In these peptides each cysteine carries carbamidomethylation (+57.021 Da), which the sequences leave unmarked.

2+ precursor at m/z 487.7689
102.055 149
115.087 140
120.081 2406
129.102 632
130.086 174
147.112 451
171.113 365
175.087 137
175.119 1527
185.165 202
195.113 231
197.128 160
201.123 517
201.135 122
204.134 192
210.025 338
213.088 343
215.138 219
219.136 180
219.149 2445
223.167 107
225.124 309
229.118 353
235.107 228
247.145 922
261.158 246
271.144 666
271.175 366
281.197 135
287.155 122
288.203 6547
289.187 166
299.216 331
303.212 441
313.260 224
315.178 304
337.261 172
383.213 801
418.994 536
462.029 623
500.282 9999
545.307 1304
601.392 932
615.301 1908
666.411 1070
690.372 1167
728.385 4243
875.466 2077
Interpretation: VFLDPDLR
Conf.: 0.99
Calculated mass: 973.5233 Da; Precursor mass error: -0.0 ppm; Bond coverage: 6 of 7; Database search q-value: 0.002; Protein's organism: Chlamydomonas reinhardtii; Precursor neutral mass: 973.523 Da; Order not shown by the fragments: P5-D6
Assignments: immonium F at 120.08 | y1 at 175.12 | internal LD-28 at 201.12 | internal DP at 213.09 | a2 at 219.15 | internal LD at 229.12 | b2 at 247.15 | internal FL at 261.16 | y2-17 at 271.18 | y2 at 288.20 | y4 at 500.28 | y5 at 615.30 | y6 at 728.39 | y7 at 875.47

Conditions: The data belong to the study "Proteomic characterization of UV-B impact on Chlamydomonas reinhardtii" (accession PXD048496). The specimen is from Chlamydomonas reinhardtii. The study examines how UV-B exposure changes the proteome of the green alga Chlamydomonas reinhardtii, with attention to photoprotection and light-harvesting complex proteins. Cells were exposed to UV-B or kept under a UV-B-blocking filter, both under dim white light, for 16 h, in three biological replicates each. Experimental condition: material: cells, membrane-enriched pellet; treatment: UV-B; time: 16 h; medium: High Salt Medium. Digestion of the proteins employed trypsin. Data acquired on Q Exactive HF.